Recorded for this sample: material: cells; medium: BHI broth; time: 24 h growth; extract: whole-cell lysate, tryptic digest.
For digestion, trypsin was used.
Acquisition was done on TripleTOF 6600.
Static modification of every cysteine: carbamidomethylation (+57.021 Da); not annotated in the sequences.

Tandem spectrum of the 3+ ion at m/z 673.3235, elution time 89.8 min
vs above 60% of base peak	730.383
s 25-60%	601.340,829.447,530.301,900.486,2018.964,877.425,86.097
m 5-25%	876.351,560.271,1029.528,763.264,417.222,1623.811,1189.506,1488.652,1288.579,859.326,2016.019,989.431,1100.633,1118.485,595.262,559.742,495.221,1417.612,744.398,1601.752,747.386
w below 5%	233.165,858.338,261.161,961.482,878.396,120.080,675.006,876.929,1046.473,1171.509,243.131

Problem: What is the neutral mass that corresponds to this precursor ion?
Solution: 2016.949 Da, the result of (m/z minus 1.00728) times 3.

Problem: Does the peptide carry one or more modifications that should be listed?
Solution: The answer is no.

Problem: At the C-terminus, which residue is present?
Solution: Residue: arginine (R).

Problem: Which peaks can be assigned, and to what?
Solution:
- y3, 417.222
- y4, 530.301
- y5, 601.340
- y6, 730.383
- y7, 829.447
- y8, 900.486
- y9, 1029.528
- b7, 763.264
- b8, 876.351
- b9, 989.431
- b10, 1118.485
- b11, 1189.506
- b12, 1288.579
- b13, 1417.612
- b14, 1488.652
- b15, 1601.752
- b8-H2O, 858.338
- b8-NH3, 859.326
- b11-H2O, 1171.509
- int. LE, 243.131
- L/I immonium, 86.097

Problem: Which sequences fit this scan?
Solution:
#1 QANCSSDLLEAVEAINQR [almost certain]

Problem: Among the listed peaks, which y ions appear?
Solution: y3, y4, y5, y6, y7, y8 and y9.